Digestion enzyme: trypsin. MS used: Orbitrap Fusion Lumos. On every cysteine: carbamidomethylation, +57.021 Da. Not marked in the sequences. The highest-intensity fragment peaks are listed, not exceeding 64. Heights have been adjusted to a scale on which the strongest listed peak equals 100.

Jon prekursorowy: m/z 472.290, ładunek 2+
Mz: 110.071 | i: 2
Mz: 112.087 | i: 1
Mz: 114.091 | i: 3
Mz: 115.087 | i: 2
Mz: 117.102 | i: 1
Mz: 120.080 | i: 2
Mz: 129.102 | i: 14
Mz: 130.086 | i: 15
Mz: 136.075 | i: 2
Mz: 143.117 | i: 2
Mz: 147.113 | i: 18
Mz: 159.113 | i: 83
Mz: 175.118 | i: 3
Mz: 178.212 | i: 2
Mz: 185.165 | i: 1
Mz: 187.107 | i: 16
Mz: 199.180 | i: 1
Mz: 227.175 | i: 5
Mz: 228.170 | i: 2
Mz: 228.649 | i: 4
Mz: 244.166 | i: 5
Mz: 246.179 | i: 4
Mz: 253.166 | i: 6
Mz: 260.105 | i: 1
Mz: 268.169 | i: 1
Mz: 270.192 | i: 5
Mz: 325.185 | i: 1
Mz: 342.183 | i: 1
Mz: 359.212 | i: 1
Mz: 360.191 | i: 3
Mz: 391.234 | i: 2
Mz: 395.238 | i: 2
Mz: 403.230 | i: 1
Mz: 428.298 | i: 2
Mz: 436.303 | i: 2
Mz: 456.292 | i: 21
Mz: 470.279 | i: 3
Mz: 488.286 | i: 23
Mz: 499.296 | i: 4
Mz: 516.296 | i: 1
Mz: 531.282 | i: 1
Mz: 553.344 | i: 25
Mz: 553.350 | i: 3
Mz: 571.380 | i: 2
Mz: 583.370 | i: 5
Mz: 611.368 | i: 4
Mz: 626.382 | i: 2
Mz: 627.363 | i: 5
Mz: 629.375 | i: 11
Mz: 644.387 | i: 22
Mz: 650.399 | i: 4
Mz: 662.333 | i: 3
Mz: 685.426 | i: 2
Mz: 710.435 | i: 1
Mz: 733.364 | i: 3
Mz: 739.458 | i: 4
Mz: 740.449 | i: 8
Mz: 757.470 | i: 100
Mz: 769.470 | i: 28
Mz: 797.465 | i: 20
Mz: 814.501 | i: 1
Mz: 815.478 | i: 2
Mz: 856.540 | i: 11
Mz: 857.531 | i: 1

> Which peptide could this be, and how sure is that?
1. SVIRPPFK: 99%

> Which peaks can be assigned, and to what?
y6	757.470
a2	159.113
a7	769.470
b5	553.344
y4	488.286
y5	644.387
b4	456.292
b7	797.465
y1	147.113
b2	187.107
y1-NH3	130.086
y1-H2O	129.102
y7	856.540
y6-NH3	740.449
y5-NH3	627.363
IR internal	270.192
b4++	228.649
b6	650.399
y4-H2O	470.279
y3	391.234
a4	428.298
imm(F)	120.080
imm(R-NH3)	112.087
PPF internal	342.183
b5-H2O++	268.169

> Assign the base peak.
Assignment for m/z 757.470: y6, i.e. the last 6 residues (IRPPFK), charge 1+.